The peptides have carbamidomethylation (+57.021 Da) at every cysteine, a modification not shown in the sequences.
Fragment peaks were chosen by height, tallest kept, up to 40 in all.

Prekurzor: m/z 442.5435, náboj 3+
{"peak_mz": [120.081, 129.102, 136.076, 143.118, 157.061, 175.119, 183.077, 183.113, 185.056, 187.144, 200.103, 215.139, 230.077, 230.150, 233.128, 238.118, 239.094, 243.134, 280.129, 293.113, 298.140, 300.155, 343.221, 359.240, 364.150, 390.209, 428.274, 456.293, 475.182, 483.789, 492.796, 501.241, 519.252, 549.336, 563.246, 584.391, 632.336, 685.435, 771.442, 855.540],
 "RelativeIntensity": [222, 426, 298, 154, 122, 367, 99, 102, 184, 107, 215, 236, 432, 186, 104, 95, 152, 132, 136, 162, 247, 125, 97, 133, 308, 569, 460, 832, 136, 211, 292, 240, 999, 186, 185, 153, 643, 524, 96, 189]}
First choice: AQYEAMLETNR
Conf.: near certain, 99%
Modified residues: none; Formula: C55H88N16O20S; Precursor mass error: +0.4 ppm; Share of listed intensity explained: 38%; Bonds covered: 6 of 10; Organism: Homo sapiens; Residues whose order the peaks leave open: A1-Q2, Y3-A5, T9-N10
Marked peaks: 136.08 immonium Y, 175.12 y1, 183.08 b2-17, 200.10 b2, 364.15 internal YEA, 390.21 y3, 475.18 b4-17, 501.24 y4-18, 519.25 y4, 563.25 b5, 632.34 y5

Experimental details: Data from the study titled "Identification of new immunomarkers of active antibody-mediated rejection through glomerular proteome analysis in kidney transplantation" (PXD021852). Organism: Homo sapiens. Digestion protease: trypsin. The instrument used was Orbitrap Fusion Lumos.